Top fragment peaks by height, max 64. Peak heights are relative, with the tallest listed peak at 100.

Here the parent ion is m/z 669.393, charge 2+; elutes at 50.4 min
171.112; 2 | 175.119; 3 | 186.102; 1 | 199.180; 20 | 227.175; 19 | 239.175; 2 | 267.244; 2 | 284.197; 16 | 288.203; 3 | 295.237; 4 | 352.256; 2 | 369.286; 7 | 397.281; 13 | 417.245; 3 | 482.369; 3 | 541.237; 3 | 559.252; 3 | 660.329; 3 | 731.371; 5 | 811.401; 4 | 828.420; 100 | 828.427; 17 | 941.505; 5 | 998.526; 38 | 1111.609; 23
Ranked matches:
#1 LLIGLPAQDELR	high, 99%
Mods: none
Calculated monoisotopic mass: 1336.7715 Da
Share of listed intensity explained: 88%
Bond coverage: 9 of 11
Peak annotations: 171.11 internal IG; 175.12 y1; 199.18 a2; 227.18 b2; 284.20 internal LIG; 288.20 y2; 369.29 a4; 397.28 b4; 417.25 y3; 660.33 y5; 731.37 y6; 811.40 y7-NH3; 828.42 y7; 941.51 y8; 998.53 y9; 1111.61 y10

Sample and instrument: Enzymatic digestion was performed using trypsin.